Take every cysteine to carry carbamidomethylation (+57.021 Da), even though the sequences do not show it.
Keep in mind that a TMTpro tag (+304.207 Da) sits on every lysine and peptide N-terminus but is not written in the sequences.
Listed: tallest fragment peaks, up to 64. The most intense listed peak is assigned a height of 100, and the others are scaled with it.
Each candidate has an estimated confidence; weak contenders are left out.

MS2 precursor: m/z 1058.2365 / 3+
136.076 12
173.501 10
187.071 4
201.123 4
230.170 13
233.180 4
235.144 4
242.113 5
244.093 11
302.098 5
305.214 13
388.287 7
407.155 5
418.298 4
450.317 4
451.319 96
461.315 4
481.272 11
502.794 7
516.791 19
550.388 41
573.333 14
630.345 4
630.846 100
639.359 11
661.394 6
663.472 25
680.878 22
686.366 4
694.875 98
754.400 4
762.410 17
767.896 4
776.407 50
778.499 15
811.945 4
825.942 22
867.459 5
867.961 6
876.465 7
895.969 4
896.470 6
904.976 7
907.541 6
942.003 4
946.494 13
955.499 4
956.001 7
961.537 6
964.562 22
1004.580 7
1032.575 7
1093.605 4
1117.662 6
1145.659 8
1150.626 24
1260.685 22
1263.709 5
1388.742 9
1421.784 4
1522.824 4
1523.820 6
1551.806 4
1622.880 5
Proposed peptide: RAEVSNAIDQYVTGTIGEGEDLVK
Certainty: very high, 99%
Modifications: only the fixed ones; Calculated mass: 3171.6909 Da; Intensity explained: 86%; Bond coverage: 20 of 23; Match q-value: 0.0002; Protein: Bifunctional purine biosynthesis protein ATIC (Atic, O35567); Taxon: Rattus norvegicus; Observed mass: 3171.688 Da; Order not fixed by the main ion series: A2-E3, V4-N6
Fragment matches: y1 (451.319), y2 (550.388), y3 (663.472), y4 (778.499), y5 (907.541), y6 (964.562), y7 (1093.605), y8 (1150.626), y9 (1263.709), y11 (1421.784), y12 (1522.824), b1 (461.315), b3 (661.394), b6 (961.537), b6^2 (481.272), b7 (1032.575), b7^2 (516.791), b8 (1145.659), b8^2 (573.333), b9 (1260.685), b9^2 (630.846), b10 (1388.742), b10^2 (694.875), b11 (1551.806), b11^2 (776.407), b12^2 (825.942), b13^2 (876.465), b14^2 (904.976), b15^2 (955.499), b10-NH3^2 (686.366), b11-NH3^2 (767.896), b13-H2O^2 (867.459), b14-H2O^2 (895.969), b14-NH3^2 (896.470), b15-H2O^2 (946.494), a7 (1004.580), a8 (1117.662), a11 (1523.820), int GE (187.071), int VT (201.123), int DQ (244.093), int GED (302.098), int DQY (407.155), immonium Y (136.076), intact tag (305.214), b13-H2O^2 M+1 (867.961), b15^2 M+1 (956.001)

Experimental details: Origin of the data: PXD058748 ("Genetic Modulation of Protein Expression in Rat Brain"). Biological source: Rattus norvegicus. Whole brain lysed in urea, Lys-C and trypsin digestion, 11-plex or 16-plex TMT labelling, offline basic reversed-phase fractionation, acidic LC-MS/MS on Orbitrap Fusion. Sample conditions: material: whole brain. Cleavage enzyme: trypsin. Recorded with HCD fragmentation (instrument: Orbitrap Fusion).